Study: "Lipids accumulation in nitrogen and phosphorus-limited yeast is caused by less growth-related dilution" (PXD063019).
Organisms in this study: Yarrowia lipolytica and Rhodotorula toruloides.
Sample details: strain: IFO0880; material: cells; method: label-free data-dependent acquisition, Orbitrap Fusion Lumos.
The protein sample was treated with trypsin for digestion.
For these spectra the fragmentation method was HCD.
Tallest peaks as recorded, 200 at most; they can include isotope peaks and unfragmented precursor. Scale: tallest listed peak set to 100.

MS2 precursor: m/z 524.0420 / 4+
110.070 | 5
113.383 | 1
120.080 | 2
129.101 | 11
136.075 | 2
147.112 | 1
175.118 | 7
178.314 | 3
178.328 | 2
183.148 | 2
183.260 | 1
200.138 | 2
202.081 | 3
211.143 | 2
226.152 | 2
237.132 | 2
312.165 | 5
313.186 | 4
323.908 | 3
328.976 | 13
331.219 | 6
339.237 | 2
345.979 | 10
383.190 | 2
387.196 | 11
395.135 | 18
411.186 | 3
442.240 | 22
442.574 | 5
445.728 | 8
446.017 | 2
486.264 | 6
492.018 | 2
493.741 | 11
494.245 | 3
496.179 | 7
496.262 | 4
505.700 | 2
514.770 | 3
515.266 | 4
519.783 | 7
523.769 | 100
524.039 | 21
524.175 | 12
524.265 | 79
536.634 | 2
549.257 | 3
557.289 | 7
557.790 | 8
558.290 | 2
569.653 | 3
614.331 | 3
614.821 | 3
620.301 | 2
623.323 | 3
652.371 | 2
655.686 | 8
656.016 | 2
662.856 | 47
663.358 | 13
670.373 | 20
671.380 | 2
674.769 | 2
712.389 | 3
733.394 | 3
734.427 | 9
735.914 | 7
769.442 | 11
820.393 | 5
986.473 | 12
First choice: KPTETLVPLKPEHHVPDR [0.99]
Mods: none
Precursor error: -1.9 ppm
Explained intensity: 44%
Backbone bonds with an ion: 12 of 17
Order taken from the database: T3-T5, P11-H13, P16-D17
Identified fragments:
- 110.070: imm. H
- 175.118: y1
- 183.148: PL-CO internal
- 211.143: PL internal
- 226.152: b2
- 237.132: HV internal
- 312.165: y5++
- 339.237: PLK internal
- 387.196: y3
- 442.240: y11+++
- 442.574: y11+++ 13C
- 486.264: y4
- 492.018: y17++++
- 493.741: y8++
- 494.245: y8++ 13C
- 519.783: parent-NH3++++
- 524.039: parent++++
- 536.634: b14+++
- 557.289: b5
- 557.790: y9++
- 558.290: y9++ 13C
- 569.653: b15+++
- 614.331: y10++
- 623.323: y5
- 655.686: y17+++
- 656.016: y17+++ 13C
- 662.856: y11++
- 663.358: y11++ 13C
- 670.373: b6
- 671.380: b6 13C
- 712.389: y12++
- 735.914: b13++
- 769.442: b7
- 986.473: y8